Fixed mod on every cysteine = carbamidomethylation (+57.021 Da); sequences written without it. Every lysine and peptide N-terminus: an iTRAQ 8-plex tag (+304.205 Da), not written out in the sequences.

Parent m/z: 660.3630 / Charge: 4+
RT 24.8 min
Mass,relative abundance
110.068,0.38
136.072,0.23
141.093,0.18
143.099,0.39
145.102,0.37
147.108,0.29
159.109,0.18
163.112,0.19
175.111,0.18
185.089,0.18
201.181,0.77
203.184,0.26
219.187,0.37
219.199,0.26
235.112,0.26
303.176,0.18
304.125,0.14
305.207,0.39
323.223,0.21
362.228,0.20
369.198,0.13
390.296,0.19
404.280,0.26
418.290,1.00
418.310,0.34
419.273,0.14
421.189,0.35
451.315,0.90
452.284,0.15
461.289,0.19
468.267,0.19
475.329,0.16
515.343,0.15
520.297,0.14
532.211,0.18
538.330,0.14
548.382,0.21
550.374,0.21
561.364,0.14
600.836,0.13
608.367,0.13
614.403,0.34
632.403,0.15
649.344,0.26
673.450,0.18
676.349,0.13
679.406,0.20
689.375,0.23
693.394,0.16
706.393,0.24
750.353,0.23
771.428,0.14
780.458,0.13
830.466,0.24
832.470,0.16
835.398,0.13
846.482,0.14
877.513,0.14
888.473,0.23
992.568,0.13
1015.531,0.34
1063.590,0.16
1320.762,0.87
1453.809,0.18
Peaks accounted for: y1 = 451.315; y4 = 780.458; y5 = 877.513; y6 = 992.568; y7 = 1063.590; y8++ = 600.836; y9++ = 649.344; b1 = 418.290; b2 = 515.343; b3 = 614.403; a1 = 390.296; Imm-H = 110.068; tag ion = 305.207
Peptide: IPVISNVDAQPHADPDTIK 90%
PTMs: only the fixed ones; Precursor mass error: -13.6 ppm; Matched intensity: 27%; Bonds covered: 10 of 18; Measured neutral mass: 2637.423 Da; Residues whose order the peaks leave open: I4-Q10, D16-I18

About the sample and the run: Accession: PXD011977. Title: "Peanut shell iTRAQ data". The sample is from Arachis hypogaea. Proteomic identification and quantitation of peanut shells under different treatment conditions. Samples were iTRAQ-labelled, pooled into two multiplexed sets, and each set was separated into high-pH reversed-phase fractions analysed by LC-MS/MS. Sample details: run type: fraction series; material: shell; extract: high-pH reversed-phase peptide fraction; itraq channels: mixed treatment conditions. Digestion of the proteins employed trypsin. Data acquired on TripleTOF 5600.